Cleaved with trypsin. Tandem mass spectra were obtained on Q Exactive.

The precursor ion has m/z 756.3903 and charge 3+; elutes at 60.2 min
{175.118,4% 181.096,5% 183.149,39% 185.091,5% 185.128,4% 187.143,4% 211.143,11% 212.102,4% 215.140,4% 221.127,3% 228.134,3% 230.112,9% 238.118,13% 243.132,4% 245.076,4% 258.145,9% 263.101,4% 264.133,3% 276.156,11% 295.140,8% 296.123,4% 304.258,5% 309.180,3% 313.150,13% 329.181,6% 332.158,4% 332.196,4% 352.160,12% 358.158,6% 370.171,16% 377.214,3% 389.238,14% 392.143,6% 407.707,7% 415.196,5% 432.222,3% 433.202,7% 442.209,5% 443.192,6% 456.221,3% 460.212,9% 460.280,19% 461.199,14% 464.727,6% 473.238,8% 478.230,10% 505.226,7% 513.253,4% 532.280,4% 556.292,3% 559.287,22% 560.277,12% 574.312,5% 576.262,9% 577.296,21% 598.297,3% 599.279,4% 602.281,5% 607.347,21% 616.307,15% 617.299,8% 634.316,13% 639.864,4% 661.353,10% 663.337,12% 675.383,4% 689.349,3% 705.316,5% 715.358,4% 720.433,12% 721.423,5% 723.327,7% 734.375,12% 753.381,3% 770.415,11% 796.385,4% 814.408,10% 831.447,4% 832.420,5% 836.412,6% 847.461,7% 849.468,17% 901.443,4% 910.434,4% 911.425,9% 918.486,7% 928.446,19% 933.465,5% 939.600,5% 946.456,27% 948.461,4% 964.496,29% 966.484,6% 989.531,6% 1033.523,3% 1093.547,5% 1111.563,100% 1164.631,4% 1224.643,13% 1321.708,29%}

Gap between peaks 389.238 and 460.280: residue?
A difference of 71.042 is observed; it matches alanine (A), residue mass 71.037.

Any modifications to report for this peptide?
None.

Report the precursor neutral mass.
Neutral mass = 3 × (m/z − 1.00728) = 2266.149 Da.

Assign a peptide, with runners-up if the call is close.
QTTFVGPTNPIFDELFALEK (confidence 99%)

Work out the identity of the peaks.
internal-PI-CO = 183.15, internal-AL = 185.13, internal-PI = 211.14, b2-H2O = 212.10, internal-EL-CO = 215.14, b2 = 230.11, internal-EL = 243.13, internal-DE = 245.08, y2-H2O = 258.15, internal-FD = 263.10, y2 = 276.16, b3-H2O = 313.15, internal-LFA = 332.20, internal-DEL = 358.16, internal-GPTN = 370.17, y3 = 389.24, internal-FDE = 392.14, b4-H2O = 460.21, y4 = 460.28, b4-NH3 = 461.20, internal-PIFD = 473.24, b4 = 478.23, internal-IFDE = 505.23, y9 2+ = 556.29, b5-H2O = 559.29, b5-NH3 = 560.28, b5 = 577.30, internal-PIFDE = 602.28, y5 = 607.35, b6-H2O = 616.31, b6-NH3 = 617.30, b6 = 634.32, y11 2+ = 661.35, y6 = 720.43, b8-H2O = 814.41, y7-H2O = 831.45, b8 = 832.42, y7 = 849.47, b9-H2O = 928.45, b9 = 946.46, y8 = 964.50, y9-H2O = 1093.55, y9 = 1111.56, y10 = 1224.64, y11 = 1321.71

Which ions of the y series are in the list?
y2, y3, y4, y5, y6, y7, y8, y9, y10 and y11.

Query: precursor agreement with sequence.
theoretical_mz=756.3913; error=-1.4 ppm.